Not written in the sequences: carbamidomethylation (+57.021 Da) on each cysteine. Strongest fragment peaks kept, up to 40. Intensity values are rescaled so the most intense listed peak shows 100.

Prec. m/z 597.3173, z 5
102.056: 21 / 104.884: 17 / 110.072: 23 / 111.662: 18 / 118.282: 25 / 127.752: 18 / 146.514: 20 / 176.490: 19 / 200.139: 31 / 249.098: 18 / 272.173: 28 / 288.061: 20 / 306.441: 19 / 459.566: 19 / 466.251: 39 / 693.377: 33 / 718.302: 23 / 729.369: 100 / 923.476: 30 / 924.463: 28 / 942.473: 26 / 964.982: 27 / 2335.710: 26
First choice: VNRIDMVNLDGSYRVTLITENLGHPR
Match confidence: 60%
Neutral mass: 2981.550 Da
Assigned peaks: 102.056 -> immonium E; 110.072 -> immonium H; 272.173 -> y2+; 466.251 -> y4+; 693.377 -> y6+; 729.369 -> b6+; 923.476 -> y8+; 924.463 -> b8-H2O+; 942.473 -> b8+

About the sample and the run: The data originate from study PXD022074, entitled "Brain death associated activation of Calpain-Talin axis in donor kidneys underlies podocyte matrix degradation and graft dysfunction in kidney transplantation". Sample source (organism): Homo sapiens. The sample: run type: fraction series; material: kidney cortex biopsy, pooled; fraction: gel slice 01. For digestion, trypsin was used. Spectra were acquired on Q Exactive HF.